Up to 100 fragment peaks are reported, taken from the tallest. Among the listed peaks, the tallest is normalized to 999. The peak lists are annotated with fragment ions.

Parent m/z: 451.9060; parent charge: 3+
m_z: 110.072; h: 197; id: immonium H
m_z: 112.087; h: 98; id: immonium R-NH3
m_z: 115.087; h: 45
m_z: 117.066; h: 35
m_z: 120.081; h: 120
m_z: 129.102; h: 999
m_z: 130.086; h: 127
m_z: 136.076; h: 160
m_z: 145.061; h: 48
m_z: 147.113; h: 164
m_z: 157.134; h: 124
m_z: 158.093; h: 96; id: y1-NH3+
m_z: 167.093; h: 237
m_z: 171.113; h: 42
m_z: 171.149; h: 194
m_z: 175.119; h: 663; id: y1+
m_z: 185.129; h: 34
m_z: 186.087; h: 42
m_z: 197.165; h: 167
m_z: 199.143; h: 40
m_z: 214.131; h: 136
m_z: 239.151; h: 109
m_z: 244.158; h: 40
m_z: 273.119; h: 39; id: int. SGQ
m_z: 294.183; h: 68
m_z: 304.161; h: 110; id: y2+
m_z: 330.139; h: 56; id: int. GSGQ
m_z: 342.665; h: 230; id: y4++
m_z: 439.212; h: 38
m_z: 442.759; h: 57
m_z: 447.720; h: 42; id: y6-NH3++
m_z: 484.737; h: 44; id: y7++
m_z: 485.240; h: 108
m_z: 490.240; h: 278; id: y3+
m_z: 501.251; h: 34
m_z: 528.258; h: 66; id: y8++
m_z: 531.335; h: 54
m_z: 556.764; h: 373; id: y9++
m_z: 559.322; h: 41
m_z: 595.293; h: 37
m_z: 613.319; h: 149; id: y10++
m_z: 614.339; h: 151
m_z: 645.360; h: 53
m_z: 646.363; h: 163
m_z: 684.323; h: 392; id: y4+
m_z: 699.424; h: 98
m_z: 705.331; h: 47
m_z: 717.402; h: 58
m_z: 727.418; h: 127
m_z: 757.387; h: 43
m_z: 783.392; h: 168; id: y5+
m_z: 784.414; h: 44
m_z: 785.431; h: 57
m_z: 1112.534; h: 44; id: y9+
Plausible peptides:
* KIGSGQVH[+57.0215]WER, fairly high
Mods: carbamidomethylation on H8; Calculated monoisotopic mass: 1352.6949 Da; Bonds covered: 9 of 10; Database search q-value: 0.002; Precursor neutral mass: 1352.696 Da

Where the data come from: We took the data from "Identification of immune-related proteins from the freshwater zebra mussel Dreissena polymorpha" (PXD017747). The sample was sourced from Dreissena polymorpha. Protease for the digest: trypsin. The peptides were measured on Q Exactive HF.